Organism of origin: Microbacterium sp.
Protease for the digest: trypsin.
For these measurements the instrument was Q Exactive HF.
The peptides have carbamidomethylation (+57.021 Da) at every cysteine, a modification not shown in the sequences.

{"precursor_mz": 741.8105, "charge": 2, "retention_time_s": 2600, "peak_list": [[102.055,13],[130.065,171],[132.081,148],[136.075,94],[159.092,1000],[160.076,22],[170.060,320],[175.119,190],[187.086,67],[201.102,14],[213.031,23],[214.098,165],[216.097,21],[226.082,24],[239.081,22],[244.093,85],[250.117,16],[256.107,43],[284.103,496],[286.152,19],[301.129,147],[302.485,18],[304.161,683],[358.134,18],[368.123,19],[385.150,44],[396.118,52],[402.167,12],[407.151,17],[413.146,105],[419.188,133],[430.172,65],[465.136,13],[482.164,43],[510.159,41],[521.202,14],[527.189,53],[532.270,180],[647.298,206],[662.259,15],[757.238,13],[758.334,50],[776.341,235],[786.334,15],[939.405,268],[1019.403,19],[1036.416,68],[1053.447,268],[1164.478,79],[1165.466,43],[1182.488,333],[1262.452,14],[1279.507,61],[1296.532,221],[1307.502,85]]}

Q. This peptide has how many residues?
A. Length: 11 residues.

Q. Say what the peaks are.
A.
| m/z | ion |
|---|---|
| 175.119 | y(1)+ +R |
| 304.161 | y(2)+ +E |
| 419.188 | y(3)+ +D |
| 532.270 | y(4)+ +I |
| 647.298 | y(5)+ +D |
| 776.341 | y(6)+ +E |
| 939.405 | y(7)+ +Y |
| 1053.447 | y(8)+ +N |
| 1182.488 | y(9)+ +E |
| 1296.532 | y(10)+ +N |
| 301.129 | b(2)+ +WN |
| 430.172 | b(3)+ +E |
| 286.152 | y(2)-H2O+ |
| 758.334 | y(6)-H2O+ |
| 1036.416 | y(8)-NH3+ |
| 1164.478 | y(9)-H2O+ |
| 1165.466 | y(9)-NH3+ |
| 1279.507 | y(10)-NH3+ |
| 284.103 | b(2)-NH3+ |
| 413.146 | b(3)-NH3+ |
| 527.189 | b(4)-NH3+ |
| 216.097 | int NE-CO |
| 226.082 | int NE-H2O |
| 244.093 | int NE |
| 358.134 | int NEN |
| 521.202 | int NENY |
| 102.055 | imm E |
| 136.075 | imm Y |
| 159.092 | imm W |

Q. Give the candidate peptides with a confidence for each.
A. WNENYEDIDER
Assignment confidence: 0.99

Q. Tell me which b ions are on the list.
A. b2 and b3.

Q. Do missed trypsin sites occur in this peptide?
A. It has none.